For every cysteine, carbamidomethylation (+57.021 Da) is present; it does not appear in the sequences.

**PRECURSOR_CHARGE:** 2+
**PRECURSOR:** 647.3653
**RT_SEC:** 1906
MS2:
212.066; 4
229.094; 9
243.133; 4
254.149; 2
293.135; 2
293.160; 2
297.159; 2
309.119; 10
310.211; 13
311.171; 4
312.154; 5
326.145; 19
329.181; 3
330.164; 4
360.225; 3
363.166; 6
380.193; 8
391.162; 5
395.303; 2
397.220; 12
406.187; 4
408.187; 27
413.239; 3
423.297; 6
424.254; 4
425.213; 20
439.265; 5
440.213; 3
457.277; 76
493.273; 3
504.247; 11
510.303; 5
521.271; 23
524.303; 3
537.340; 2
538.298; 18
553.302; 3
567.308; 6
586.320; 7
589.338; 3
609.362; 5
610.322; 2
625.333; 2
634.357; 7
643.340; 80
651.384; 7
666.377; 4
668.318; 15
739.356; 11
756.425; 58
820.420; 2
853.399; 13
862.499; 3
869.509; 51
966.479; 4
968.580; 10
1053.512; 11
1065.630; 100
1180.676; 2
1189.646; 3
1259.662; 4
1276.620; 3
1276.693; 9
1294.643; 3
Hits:
#1 NNPVLIGEPGVGK: 99%
PTMs: none
Elemental formula: C57H96N16O18
Theoretical neutral mass: 1292.7089 Da
Precursor error: +5.6 ppm
Matched intensity: 77%
Species: Caulobacter vibrioides
Precursor neutral mass: 1292.716 Da
Residues the ladder does not order: G10-K13
Ion assignments: y4 = 360.225 | y5 = 457.277 | y6 = 586.320 | y7 = 643.340 | y8 = 756.425 | y9 = 869.509 | y10 = 968.580 | y11 = 1065.630 | b2 = 229.094 | b3 = 326.145 | b4 = 425.213 | b5 = 538.298 | b6 = 651.384 | y7-H2O = 625.333 | b2-NH3 = 212.066 | b3-NH3 = 309.119 | b4-NH3 = 408.187 | b5-NH3 = 521.271 | b6-NH3 = 634.357 | b8-NH3 = 820.420 | a4 = 397.220 | a5 = 510.303 | int(PGV) = 254.149 | int(PVL) = 310.211 | int(NPV) = 311.171 | int(LIGE) = 413.239 | int(PVLI) = 423.297 | int(NPVL) = 424.254 | int(PVLIGE) = 609.362

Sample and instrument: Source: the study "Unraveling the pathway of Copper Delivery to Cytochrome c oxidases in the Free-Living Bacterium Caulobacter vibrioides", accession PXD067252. Organism of origin: Caulobacter vibrioides NA1000. Recorded for this sample: strain: NA1000; material: whole cells. The peptides result from digestion with trypsin. Instrument | timsTOF Pro.